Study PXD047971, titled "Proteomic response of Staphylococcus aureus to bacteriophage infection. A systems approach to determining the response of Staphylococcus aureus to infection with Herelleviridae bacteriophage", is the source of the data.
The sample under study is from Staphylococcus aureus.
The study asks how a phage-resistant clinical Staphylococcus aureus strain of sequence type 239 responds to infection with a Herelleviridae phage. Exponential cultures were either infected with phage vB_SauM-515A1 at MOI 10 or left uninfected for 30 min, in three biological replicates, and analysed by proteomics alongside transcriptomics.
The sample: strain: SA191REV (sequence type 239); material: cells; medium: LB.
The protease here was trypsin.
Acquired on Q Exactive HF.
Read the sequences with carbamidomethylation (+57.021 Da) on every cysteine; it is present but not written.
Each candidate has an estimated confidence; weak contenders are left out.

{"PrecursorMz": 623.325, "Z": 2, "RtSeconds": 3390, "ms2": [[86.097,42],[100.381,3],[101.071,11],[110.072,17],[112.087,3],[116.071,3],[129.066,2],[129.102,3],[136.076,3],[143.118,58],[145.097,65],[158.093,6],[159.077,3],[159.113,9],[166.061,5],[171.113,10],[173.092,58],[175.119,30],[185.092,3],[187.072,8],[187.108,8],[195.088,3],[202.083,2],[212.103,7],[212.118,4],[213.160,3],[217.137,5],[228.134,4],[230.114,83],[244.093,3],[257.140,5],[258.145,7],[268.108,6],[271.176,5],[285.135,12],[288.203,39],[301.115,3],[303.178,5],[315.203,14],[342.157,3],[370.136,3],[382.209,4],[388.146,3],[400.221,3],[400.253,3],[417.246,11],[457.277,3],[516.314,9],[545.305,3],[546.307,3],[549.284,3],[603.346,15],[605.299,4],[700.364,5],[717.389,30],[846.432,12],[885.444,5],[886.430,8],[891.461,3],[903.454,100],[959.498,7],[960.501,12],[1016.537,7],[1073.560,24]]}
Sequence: TAGIGENSVEIR
Chance of being right: 0.99
Modified residues: none; Monoisotopic mass: 1244.6361 Da; Backbone bonds with an ion: 10 of 11; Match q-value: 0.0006; Protein match: Acetate kinase (ackA, Q931P6); Measured neutral mass: 1244.635 Da; Termini: one end was not made by the enzyme; Residues the ladder does not order: T1-A2
Peak identities:
  86.10 Imm-L/I
  101.07 AG-CO internal
  112.09 Imm-R-NH3
  129.07 AG internal
  143.12 GI-CO internal
  145.10 a2+
  158.09 y1-NH3+
  159.08 GE-CO internal
  159.11 SV-CO internal
  171.11 GI internal
  173.09 b2+
  175.12 y1+
  187.07 GE internal
  187.11 SV internal
  202.08 NS internal
  212.10 b3-H2O+
  228.13 GIG internal
  230.11 b3+
  244.09 EN internal
  271.18 y2-NH3+
  288.20 y2+
  301.12 GEN internal
  382.21 b5-H2O+
  388.15 GENS internal
  400.22 b5+
  417.25 y3+
  516.31 y4+
  603.35 y5+
  700.36 y6-NH3+
  717.39 y6+
  846.43 y7+
  885.44 y8-H2O+
  886.43 y8-NH3+
  903.45 y8+
  1016.54 y9+
  1073.56 y10+